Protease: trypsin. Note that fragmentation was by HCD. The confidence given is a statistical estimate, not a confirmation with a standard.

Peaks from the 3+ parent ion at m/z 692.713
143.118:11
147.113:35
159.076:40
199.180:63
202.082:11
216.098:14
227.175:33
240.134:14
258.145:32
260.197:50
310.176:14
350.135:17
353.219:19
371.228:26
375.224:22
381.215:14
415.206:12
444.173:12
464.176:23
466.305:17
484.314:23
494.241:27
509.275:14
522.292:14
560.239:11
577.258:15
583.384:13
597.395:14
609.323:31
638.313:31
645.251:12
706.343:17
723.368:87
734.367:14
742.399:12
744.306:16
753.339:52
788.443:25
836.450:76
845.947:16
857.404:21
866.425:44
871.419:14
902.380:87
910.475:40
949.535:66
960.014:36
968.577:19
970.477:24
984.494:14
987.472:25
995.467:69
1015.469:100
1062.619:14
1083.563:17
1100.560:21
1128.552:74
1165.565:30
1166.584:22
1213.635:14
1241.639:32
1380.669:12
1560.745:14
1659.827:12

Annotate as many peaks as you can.
147.113 y1 +K, 310.176 y2 +Y, 381.215 y3 +A, 509.275 y4 +Q, 638.313 y5 +E, 753.339 y6 +D, 866.425 y7 +I, 995.467 y8 +E, 1165.565 y10 +GI, 1380.669 y12 +SQ, 227.175 b2 +II, 371.228 b4 +GS, 484.314 b5 +I, 597.395 b6 +I, 968.577 b10, 353.219 b4-H2O, 466.305 b5-H2O, 199.180 a2, 240.134 internal-IGS-H2O, 258.145 internal-IGS, 444.173 internal-DEQA

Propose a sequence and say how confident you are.
IIGSIIVSQGIEIDEQAYK
ID confidence: confident, 99%

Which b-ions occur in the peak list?
b2, b4, b5, b6 and b10.